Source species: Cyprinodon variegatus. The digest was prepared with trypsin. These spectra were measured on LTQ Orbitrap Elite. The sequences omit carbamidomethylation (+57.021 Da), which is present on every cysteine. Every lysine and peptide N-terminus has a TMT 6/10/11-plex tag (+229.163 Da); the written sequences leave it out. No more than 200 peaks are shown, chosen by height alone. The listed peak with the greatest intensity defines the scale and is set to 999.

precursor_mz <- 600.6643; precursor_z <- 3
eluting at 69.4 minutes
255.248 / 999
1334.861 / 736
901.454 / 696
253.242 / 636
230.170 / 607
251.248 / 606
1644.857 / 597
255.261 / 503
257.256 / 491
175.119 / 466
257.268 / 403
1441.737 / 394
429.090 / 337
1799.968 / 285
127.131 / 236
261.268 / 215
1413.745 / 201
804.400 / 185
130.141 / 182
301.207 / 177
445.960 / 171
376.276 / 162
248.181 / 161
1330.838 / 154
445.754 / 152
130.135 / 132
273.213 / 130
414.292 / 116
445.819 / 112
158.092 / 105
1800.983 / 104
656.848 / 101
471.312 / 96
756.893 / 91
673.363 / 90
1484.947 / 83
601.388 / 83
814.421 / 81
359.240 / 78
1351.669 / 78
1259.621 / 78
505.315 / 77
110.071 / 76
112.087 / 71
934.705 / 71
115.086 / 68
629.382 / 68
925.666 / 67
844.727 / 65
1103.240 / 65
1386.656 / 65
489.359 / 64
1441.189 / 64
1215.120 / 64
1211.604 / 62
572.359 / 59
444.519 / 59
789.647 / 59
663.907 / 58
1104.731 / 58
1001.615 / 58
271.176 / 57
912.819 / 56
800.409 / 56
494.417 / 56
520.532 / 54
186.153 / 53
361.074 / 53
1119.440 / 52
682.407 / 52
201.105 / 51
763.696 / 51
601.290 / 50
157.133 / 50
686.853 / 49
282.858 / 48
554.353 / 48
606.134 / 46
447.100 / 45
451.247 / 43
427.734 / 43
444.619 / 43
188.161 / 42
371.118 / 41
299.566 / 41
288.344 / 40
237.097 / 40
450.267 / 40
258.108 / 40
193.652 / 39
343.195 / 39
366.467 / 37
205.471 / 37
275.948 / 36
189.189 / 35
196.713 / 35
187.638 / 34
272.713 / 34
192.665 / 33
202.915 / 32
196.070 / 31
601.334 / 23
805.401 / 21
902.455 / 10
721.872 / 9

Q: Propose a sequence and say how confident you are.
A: AIGTGNRPMGAGEALR
P(correct): 0.99

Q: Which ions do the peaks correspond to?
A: 901.454 y_9, 230.170 whole tag, 175.119 y_1, 1441.737 b_13, 1799.968 prec, 127.131 tag reporter, 1413.745 a_13, 804.400 y_8, 130.141 tag reporter, 301.207 b_1, 130.135 tag reporter, 273.213 a_1, 414.292 b_2, 158.092 y_1-NH3, 1800.983 prec isotope, 656.848 b_12 2+, 471.312 b_3, 756.893 b_14 2+, 673.363 y_7, 601.388 a_5, 359.240 y_3, 112.087 immonium R-NH3, 629.382 b_5, 1211.604 y_12-NH3, 572.359 b_4, 271.176 y_2-NH3, 554.353 b_4-H2O, 450.267 b_7 2+, 258.108 AGE internal, 805.401 y_8 isotope, 902.455 y_9 isotope

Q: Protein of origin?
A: Interleukin enhancer binding factor 3b (A0A3Q2FMH3), residues 257 to 272 (shared; other genes: 2).